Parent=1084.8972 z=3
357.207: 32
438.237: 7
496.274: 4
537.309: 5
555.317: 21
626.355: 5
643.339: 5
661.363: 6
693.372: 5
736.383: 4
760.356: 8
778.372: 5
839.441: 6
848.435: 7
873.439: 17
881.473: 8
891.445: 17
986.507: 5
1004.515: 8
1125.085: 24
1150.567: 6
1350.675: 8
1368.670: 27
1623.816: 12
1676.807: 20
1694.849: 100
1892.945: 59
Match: AILSEFTEIPPENRVPSSTTTTPASAPTPAAV [60%]
Matched peaks: {"y4": 357.21, "y6": 555.32, "y7": 626.36, "y10": 881.47, "y23(2+)": 1125.09, "b6": 661.36, "b8": 891.45, "b9": 1004.52, "y6-H2O": 537.31, "b5-H2O": 496.27, "b6-H2O": 643.34, "b8-H2O": 873.44, "b9-H2O": 986.51, "PTPAA internal": 438.24, "PPENRV internal": 693.37}

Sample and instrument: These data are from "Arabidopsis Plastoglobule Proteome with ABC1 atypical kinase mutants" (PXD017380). Species: Arabidopsis thaliana. The peptides result from digestion with trypsin. Mass spectrometer: Q Exactive.